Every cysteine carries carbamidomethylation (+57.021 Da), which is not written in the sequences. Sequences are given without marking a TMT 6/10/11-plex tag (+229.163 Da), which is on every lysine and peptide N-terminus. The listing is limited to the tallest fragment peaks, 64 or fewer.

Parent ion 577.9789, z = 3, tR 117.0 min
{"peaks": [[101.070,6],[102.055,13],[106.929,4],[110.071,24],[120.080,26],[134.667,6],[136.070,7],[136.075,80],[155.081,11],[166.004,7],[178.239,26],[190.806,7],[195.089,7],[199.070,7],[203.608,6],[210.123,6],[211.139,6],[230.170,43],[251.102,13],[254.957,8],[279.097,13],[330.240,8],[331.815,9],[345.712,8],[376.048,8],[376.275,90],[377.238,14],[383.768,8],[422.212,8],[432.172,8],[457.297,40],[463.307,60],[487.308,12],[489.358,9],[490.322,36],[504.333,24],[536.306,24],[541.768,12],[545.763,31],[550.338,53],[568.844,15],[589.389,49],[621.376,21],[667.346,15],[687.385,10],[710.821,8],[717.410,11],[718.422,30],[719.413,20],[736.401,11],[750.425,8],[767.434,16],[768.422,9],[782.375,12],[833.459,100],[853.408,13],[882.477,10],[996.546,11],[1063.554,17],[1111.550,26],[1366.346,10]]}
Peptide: FLVEDYDASSK - 99%
Chemical formula: C73[13C]8H124N14[15N]2O25
Theoretical neutral mass: 1730.9133 Da
Error: +0.9 ppm
Explained intensity: 54%
Bond coverage: 9 of 10
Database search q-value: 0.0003
Source protein: Phosphoinositide phospholipase C (PLCD1, A0ABI7WPV0)
Protein positions: 723-733
Residues whose order the peaks leave open: E4-D5
Ions assigned: y1 376.275, y2 463.307, y3 550.338, y4 621.376, y5 736.401, b1 377.238, b2 490.322, b3 589.389, b5 833.459, b7 1111.550, int DY-CO 251.102, int DY 279.097, immonium E 102.055, immonium F 120.080, immonium Y 136.075, tag ion 230.170

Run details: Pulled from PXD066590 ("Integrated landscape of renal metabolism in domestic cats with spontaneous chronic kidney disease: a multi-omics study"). Biological source: Felis catus. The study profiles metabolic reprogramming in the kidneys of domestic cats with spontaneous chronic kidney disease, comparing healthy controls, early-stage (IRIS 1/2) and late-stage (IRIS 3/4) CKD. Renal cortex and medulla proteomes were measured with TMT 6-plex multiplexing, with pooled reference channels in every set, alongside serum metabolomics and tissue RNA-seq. Recorded for this sample: material: kidney cortex. Proteins were digested with trypsin. Instrument = Orbitrap Fusion Lumos.